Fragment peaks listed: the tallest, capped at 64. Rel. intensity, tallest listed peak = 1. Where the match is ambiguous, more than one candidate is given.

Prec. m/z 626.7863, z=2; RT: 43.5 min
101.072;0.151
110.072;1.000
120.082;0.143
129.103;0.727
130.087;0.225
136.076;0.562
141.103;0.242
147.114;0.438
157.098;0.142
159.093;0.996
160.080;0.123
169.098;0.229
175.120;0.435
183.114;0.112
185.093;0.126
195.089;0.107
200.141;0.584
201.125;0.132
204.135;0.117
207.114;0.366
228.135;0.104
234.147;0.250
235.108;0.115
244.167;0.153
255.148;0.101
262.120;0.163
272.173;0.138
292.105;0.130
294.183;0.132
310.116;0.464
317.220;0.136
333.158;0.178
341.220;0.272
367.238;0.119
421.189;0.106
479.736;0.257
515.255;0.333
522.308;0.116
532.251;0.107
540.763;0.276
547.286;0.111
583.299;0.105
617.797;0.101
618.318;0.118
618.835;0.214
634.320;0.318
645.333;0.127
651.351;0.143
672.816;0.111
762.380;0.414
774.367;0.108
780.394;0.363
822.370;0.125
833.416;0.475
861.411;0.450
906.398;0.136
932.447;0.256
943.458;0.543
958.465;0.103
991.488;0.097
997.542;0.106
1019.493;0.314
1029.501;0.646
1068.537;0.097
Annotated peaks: 110.072 = immonium H | 136.076 = immonium Y | 943.458 = y7 | 310.116 = b3 | 175.120 = y1 | 762.380 = y6-H2O | 780.394 = y6 | 634.320 = y5-NH3 | 540.763 = y8(2+) | 651.351 = y5 | 292.105 = b3-H2O | 522.308 = y4 | 532.251 = y8-NH3(2+)
Assignment: DGHYEEALYR [almost certain]
Formula: C55H77N15O19
Protein match: Protein ROT1 (ROT1, Q5ABP8)
Likely co-fragmented peptide: AYWAQSTSSPR, charge 2, m/z 627.30; its peaks: 235.108 = b2 | 272.173 = y2 | 421.189 = b3 | 547.286 = y5 | 833.416 = y8 | 1019.493 = y9

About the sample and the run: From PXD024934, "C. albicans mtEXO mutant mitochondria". The sample is from Candida albicans. The sample: material: isolated mitochondria; extract: FASP trypsin digest. Enzymatic digestion was performed using trypsin. Tandem mass spectra were obtained on LTQ Orbitrap Elite by means of HCD fragmentation.